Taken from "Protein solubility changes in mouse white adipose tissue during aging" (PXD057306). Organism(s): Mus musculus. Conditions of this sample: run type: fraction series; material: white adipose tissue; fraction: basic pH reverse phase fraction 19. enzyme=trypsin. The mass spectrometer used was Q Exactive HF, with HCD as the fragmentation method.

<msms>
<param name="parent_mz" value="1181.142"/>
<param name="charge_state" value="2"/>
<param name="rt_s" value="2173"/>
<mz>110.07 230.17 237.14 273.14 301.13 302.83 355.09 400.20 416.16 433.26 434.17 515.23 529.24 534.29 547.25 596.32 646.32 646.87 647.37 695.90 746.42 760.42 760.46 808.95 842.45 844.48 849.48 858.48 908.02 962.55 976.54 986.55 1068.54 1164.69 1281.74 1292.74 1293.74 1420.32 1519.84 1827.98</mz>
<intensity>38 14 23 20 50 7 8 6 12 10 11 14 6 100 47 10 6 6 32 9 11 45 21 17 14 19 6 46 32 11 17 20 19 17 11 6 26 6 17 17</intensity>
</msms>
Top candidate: [+304.2071]-GGDPTK[+304.2071]EPEPVVHYDI (prob. 99%)
Modifications: a TMTpro tag on the N-terminus and a TMTpro tag on K6
Chemical formula: C94[13C]14H167N21[15N]4O33
Share of listed intensity explained: 82%
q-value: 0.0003
Protein match: NADH dehydrogenase [ubiquinone] 1 beta subcomplex subunit 8, mitochondrial (Ndufb8, Q9D6J5)
Location: 171-186
Neutral mass: 2360.269 Da
Assigned peaks: 110.07 immonium H, 237.14 internal VH, 273.14 internal HY-CO, 301.13 internal HY, 400.20 internal VHY, 416.16 internal HYD, 433.26 internal PVVH, 515.23 internal VHYD, 529.24 y4-H2O, 534.29 b3, 547.25 y4, 596.32 internal PVVHY, 646.32 y5, 695.90 b8++, 760.42 b9++, 760.46 internal PTK[+304.2071]E, 808.95 b10++, 842.45 y7, 849.48 b11-H2O++, 858.48 b11++, 908.02 b12++, 976.54 b13++, 986.55 internal PTK[+304.2071]EPE, 1068.54 y9, 1164.69 b6, 1293.74 b7, 1519.84 b9, 1827.98 y13